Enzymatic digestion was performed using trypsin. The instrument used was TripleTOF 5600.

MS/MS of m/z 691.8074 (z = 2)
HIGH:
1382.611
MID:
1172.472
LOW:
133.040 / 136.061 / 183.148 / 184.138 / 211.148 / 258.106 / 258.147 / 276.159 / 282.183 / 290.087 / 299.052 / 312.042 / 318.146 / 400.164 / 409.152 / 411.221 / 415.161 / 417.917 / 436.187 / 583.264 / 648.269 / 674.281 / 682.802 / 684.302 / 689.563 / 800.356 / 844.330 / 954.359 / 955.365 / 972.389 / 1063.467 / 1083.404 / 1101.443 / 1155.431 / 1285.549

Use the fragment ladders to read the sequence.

The neutral mass calculated from the precursor m/z 691.8074 and charge 2+ is 1381.600 Da.

With water plus a proton (19.018) as the starting point, the y ladder from the C-terminus reads:
y2 276.159: +257.141 = a gap that could be E + K, or R + T
y3 436.187: +160.028 = C(+57.02)
y4 583.264: +147.077 = F
y5 684.302: +101.038 = T
y6 844.330: +160.028 = C(+57.02)
y7 972.389: +128.059 = Q
y8 1101.443: +129.054 = E
y9 1172.472: +71.029 = A
y10 1285.549: +113.077 = L/I
End of the y ladder to MH+: 97.06 = P

Starting from a proton (1.007), the b series reads from the N-terminus:
b(n) 282.183: +281.176 = a gap, left open
b(n) 411.221: +129.038 = E
b(n) 800.356: +389.135 = a gap, left open

That gives PLAEQC[Carbamidomethyl]TFC[Carbamidomethyl][257.141 Da]; these steps do not settle the rest. Mass does not tell L from I, so L stands for either.

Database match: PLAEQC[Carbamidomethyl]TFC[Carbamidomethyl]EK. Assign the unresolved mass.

257.141 = EK (calculated 257.138)
The peptide's calculated mass is 1381.601 Da.

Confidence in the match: high, 99%
Ions assigned:
y2	276.159
y3	436.187
y4	583.264
y5	684.302
y6	844.330
y7	972.389
y8	1101.443
y9	1172.472
y10	1285.549
b3	282.183
b4	411.221
b7	800.356
y2-H2O	258.147
y7-NH3	955.365
y8-H2O	1083.404
y9-NH3	1155.431
a2	183.148
prec-H2O^2	682.802
prec	1382.611
internal C[Carbamidomethyl]TF	409.152